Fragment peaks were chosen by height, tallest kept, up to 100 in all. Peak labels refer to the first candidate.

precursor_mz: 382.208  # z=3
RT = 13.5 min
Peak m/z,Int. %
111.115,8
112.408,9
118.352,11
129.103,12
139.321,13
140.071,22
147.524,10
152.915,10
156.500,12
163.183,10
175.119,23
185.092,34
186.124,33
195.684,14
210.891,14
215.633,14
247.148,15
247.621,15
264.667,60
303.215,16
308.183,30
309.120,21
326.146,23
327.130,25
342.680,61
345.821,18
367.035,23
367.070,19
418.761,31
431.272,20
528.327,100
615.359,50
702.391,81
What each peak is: y1 175.119; y2 303.215; y3 431.272; y4 528.327; y4^2 264.667; y5 615.359; y5^2 308.183; y6 702.391; b3-18 326.146; b3-17 327.130; int(SP) 185.092
Best hit: QTNVSSPQKR
P(correct): 99%
PTMs: none; Formula: C46H81N17O17; Intensity explained: 54%; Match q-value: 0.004; Order taken from the database: Q1-V4

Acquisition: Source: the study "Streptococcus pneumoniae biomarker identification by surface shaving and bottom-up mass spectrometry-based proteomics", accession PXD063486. The analysed material came from Streptococcus pneumoniae. Conditions of this sample: strain: CCUG 17113; material: intact cells (surface-shaved peptides); medium: Columbia agar with 5% horse blood; time: 18 h (stationary phase); extract: trypsin surface shaving; method: Orbitrap Fusion Lumos, DDA. Digested with trypsin.